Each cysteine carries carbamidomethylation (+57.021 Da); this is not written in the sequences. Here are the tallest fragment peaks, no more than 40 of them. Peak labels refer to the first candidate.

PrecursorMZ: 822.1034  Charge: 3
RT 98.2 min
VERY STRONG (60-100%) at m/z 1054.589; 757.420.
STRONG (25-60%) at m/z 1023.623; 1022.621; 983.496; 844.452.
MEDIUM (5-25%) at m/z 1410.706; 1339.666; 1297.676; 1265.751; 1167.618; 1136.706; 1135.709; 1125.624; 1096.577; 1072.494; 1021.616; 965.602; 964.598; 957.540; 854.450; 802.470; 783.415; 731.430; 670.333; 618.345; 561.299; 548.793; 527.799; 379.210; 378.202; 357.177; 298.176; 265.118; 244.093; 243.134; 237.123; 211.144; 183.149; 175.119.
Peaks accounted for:
mz,ion
175.119,y_1+ +R
561.299,y_5+
757.420,y_7+ +PV
379.210,y_7++
844.452,y_8+ +S
957.540,y_9+ +L
1054.589,y_10+ +P
527.799,y_10++
1125.624,y_11+ +A
1297.676,y_13+ +GD
670.333,b_7+
783.415,b_8+ +L
854.450,b_9+ +A
983.496,b_10+ +E
1096.577,b_11+ +L
548.793,b_11++
1167.618,b_12+ +A
1339.666,b_14+ +GD
1410.706,b_15+ +A
183.149,int. PL-CO
211.144,int. PL
243.134,int. EL
244.093,int. AGD
298.176,int. PLS
357.177,int. LAGD
Top candidate: VSGFAHALAELAGDAPLSPVGETVR - very high
PTMs: none
Molecular formula: C109H174N30O35
Monoisotopic mass: 2463.2758 Da
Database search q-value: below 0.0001
From protein: Neutral/alkaline non-lysosomal ceramidase N-terminal domain-containing protein (MXAN_1104, Q1DDA9)
Taxon: Myxococcus xanthus
Measured neutral mass: 2463.288 Da
Residues the ladder does not order: V1-A7, G13-D14, P19-V20, G21-V24
Likely interfering peptide: FWEMHDLLFANQQALGVDSLK/3 at m/z 821.41, with y_6+ 618.345, y_7+ 731.430, y_8+ 802.470, b_8+ 1072.494

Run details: Sample source (organism): Myxococcus xanthus DK 1622. Sample conditions: strain: DK1622 derivative. Proteolytic enzyme: trypsin. Data were collected on Q Exactive.